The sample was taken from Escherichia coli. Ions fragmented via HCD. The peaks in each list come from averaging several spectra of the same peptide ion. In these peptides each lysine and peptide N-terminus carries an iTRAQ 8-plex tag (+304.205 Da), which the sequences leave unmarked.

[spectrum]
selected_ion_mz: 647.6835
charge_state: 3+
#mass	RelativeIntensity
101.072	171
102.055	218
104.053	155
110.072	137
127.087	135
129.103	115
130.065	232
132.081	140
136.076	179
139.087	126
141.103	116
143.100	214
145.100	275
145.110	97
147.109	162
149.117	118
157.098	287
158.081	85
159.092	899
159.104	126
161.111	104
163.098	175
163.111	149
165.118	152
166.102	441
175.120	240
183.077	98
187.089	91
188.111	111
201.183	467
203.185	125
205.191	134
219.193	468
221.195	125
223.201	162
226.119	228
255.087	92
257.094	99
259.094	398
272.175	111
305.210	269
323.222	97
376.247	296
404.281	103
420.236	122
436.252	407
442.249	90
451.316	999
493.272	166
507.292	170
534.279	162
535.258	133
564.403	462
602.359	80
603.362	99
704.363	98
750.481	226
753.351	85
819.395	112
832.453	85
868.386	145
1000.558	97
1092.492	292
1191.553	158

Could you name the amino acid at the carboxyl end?
Lysine, symbol K.

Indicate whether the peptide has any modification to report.
Yes, this peptide carries deamidation on N5.

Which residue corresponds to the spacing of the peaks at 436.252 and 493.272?
The step is 57.020; glycine (G) has residue mass 57.021 and matches it.

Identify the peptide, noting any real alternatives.
MGPNN(deam)GSEVWLK (95%)

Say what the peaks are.
immonium E (102.055); immonium M (104.053); immonium W (159.092); whole tag (305.210); b1 (436.252); y1 (451.316); b2 (493.272); y2 (564.403); b4 (704.363); y3 (750.481); b5 (819.395); b8 (1092.492); b9 (1191.553)